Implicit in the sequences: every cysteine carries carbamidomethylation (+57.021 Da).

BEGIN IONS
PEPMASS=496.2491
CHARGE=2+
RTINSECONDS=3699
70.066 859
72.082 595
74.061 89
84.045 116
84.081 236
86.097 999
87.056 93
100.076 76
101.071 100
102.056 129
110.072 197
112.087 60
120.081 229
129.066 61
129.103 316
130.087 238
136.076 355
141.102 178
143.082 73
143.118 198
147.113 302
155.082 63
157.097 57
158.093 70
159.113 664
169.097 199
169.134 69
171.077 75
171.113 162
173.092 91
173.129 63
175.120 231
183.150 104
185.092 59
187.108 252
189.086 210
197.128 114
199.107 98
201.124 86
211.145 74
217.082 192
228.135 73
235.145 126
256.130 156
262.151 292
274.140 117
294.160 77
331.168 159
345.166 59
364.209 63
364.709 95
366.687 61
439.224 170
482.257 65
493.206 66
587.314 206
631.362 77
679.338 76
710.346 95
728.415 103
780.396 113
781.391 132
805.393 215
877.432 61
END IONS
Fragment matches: 86.10 is imm(L/I), 70.07 is imm(P), 159.11 is a2, 72.08 is imm(V), 262.15 is y2, 187.11 is b2, 175.12 is y1, 805.39 is y7, 587.31 is y5, 169.10 is b2-H2O, 256.13 is b3-H2O, 274.14 is b3, 183.15 is int(PL-CO), 294.16 is y5++, 211.15 is int(PL), 158.09 is y1-NH3, 112.09 is imm(R-NH3)
Peptide matches:
1. SVSMPLDSR 98%
Molecular formula: C40H70N12O15S; Monoisotopic mass: 990.4804 Da; Precursor error: +3.2 ppm; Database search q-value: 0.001; Protein's organism: Caenorhabditis elegans; Observed mass: 990.484 Da

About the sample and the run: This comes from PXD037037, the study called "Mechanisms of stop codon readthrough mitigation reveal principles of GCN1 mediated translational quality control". Species in the dataset: Caenorhabditis elegans and Homo sapiens. Enzyme used for proteolysis: trypsin. MS2 spectra: HCD, acquired on Q Exactive HF.